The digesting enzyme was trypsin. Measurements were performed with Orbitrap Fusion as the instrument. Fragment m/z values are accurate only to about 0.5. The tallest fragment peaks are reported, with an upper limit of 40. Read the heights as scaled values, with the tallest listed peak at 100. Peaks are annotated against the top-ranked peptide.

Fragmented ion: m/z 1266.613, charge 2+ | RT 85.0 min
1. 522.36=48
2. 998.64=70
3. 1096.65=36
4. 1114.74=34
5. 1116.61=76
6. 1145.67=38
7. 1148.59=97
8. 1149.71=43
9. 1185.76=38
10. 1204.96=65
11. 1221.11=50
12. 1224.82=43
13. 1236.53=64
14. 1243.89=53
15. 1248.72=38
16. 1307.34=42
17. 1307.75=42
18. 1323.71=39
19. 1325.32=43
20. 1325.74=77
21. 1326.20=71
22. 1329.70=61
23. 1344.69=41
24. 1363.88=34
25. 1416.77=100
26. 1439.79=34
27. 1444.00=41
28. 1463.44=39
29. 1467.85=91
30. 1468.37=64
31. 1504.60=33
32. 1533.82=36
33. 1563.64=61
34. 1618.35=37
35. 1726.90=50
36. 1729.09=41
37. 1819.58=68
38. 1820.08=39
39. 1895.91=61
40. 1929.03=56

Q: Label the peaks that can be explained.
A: y_10 1416.77; b_7 1116.61; y_6 998.64; y_11 1563.64; y_9 1329.70; b_14 1895.91; y_14 1929.03; y_12 1726.90; y_2 522.36

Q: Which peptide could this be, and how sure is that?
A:
#1 [+304.2071]-EGITTYFSGNC[+57.0215]TMEDAK[+304.2071], probability 99%

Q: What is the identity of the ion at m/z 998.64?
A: The ion observed at m/z 998.64 is y_6. It represents the last 6 residues (TMEDAK), charge 1+.

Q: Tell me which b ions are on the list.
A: b7 and b14.